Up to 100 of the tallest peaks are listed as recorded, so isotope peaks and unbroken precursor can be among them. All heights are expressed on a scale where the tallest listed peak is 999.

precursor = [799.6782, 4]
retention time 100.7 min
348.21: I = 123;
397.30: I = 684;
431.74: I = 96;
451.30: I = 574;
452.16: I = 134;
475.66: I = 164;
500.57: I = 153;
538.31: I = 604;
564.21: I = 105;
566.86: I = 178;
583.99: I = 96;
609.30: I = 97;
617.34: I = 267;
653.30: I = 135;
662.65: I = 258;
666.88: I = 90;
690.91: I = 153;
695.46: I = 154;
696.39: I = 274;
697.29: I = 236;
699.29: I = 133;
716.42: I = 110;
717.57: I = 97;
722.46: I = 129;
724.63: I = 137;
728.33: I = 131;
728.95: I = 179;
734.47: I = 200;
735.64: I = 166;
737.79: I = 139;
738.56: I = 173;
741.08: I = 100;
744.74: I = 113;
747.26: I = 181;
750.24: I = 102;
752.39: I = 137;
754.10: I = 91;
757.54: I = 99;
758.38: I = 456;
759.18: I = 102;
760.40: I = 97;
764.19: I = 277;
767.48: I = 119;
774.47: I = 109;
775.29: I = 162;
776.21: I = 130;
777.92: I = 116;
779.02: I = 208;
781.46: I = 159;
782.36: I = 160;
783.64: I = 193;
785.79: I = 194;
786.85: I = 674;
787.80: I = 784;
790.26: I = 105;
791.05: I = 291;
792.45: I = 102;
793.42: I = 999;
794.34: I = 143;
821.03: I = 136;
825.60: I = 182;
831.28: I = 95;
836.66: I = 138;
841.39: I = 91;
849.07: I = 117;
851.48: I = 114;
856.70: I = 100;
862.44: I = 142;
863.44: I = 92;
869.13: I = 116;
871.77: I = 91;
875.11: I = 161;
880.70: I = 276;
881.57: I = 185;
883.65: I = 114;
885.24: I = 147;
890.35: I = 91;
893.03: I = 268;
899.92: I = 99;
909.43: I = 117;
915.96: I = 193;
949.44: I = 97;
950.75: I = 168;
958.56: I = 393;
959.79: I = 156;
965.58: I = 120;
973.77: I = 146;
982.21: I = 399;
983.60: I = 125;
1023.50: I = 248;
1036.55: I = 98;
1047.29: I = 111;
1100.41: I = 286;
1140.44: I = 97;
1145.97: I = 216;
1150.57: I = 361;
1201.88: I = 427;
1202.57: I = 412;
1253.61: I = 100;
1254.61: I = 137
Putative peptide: [+304.2071]-LEDAESSNPNLQSLLSTDALPSASK[+304.2071]
Confidence in the match: high, 99%
Mods: a TMTpro tag on the N-terminus and a TMTpro tag on K25
Theoretical neutral mass: 3194.6804 Da
Precursor error: +1.0 ppm
Bonds covered: 11 of 24
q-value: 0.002
Protein: Histone chaperone ASF1A (Asf1a, Q9CQE6)
Location: 160-184
Taxon: Mus musculus
Measured neutral mass: 3194.684 Da
Residues whose order the peaks leave open: L1-E5, P9-S13, S16-L20
Assigned peaks: y5 = 793.42, y5 2+ = 397.30, y2 = 538.31, y1 = 451.30, b20 2+ = 1201.88, b15 2+ = 958.56, b8 = 1150.57, y4 = 696.39, y17 2+ = 1023.50, y5 isotope = 794.34, b5 = 862.44, y1 isotope = 452.16, b7 = 1036.55, y3 = 609.30, b6 = 949.44, b5 isotope = 863.44, y12 2+ = 754.10

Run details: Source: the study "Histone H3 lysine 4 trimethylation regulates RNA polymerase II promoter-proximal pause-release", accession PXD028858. This sample is of Mus musculus origin. The study asks how acute loss of H3K4me3, induced by auxin-triggered degradation of the SET1/COMPASS subunit DPY30 in mouse embryonic stem cells, affects RNA polymerase II transcription. In this dataset the RNA polymerase II interactome is compared between DMSO-treated (0 h) and auxin-treated (8 h) DPY30-mAID cells, using RNA polymerase II and IgG immunoprecipitations quantified together by TMTpro multiplexing. Cell lysates immunoprecipitated with anti-RNAPII (8WG16) or IgG, on-bead trypsin/LysC digestion, TMTpro labelling, pooled, high-pH reversed-phase fractionation into 4 fractions plus unfractionated; nanoAcquity LC on Orbitrap Fusion Lumos. Sample details: strain: E14 embryonic stem cells, DPY30-mAID; material: cells; extract: immunoprecipitate; mixed conditions: vehicle (DMSO) 0 h and auxin 8 h; anti-RNA polymerase II and IgG control pull-downs. Proteolysis was carried out with trypsin. Mass spectrometer: Orbitrap Fusion Lumos. Fragmentation method: CID. Fragment masses are of low resolution, good to about 0.5 m/z.